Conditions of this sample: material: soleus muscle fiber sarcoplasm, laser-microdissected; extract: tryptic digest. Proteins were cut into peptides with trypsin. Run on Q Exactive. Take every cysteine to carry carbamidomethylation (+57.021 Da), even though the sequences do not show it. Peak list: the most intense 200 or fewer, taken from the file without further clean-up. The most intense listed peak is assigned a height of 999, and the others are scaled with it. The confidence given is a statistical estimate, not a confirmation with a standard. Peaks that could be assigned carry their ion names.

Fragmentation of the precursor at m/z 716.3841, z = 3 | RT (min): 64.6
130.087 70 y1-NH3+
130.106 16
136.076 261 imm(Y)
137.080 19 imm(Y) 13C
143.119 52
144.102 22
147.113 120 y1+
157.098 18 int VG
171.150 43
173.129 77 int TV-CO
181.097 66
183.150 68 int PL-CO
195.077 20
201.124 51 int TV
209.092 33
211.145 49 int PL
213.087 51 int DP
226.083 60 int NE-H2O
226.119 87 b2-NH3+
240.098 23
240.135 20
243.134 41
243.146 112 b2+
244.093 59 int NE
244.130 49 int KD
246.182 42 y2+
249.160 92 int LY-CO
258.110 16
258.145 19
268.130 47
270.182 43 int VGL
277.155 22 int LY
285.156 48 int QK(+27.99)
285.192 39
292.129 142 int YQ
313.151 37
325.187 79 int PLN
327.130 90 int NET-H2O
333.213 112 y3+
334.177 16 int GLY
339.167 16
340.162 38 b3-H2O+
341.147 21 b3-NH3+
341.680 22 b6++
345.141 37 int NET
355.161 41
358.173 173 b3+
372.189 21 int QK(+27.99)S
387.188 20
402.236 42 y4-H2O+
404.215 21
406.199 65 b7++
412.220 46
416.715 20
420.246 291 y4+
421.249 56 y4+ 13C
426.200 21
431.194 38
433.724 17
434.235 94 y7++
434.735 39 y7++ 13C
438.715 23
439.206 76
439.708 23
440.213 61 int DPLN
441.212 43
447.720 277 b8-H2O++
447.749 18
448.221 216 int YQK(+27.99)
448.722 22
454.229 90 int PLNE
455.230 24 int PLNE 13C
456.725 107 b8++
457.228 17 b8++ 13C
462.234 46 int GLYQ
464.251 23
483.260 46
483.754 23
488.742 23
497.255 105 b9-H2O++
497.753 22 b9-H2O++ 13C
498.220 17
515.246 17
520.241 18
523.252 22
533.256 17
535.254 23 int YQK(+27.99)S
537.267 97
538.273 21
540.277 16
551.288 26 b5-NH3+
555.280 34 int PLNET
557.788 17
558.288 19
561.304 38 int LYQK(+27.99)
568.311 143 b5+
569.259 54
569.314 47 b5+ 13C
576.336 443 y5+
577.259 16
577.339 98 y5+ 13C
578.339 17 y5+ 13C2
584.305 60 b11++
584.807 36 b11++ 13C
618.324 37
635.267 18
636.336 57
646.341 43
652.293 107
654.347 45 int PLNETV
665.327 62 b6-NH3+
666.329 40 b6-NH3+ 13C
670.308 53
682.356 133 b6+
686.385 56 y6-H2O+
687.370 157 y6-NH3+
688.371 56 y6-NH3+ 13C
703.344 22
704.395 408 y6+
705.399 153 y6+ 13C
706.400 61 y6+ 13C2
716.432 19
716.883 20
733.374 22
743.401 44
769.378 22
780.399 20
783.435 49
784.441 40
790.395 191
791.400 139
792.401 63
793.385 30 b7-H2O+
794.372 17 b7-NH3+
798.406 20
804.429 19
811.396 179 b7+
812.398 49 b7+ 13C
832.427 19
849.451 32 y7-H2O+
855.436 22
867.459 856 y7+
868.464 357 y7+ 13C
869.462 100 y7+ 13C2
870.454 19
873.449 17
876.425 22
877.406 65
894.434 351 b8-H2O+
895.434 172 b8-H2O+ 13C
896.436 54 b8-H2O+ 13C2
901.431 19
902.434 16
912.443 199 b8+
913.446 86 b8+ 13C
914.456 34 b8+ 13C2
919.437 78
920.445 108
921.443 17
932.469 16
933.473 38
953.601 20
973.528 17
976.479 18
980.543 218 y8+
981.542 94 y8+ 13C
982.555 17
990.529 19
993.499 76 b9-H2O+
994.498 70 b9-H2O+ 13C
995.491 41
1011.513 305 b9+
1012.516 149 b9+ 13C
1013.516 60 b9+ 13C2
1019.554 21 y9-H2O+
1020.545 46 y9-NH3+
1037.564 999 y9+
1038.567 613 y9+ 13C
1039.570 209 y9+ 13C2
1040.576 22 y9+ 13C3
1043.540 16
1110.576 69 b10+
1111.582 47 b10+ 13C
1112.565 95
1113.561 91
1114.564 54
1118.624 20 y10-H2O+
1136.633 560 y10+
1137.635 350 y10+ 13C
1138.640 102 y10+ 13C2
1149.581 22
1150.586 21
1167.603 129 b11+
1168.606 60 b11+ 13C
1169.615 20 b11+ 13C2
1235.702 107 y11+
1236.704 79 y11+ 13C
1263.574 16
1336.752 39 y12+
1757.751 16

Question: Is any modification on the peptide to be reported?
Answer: Yes, record formylation on K15.

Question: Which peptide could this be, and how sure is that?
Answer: NKDPLNETVVGLYQK(+27.99)SSVK
Posterior probability: 90%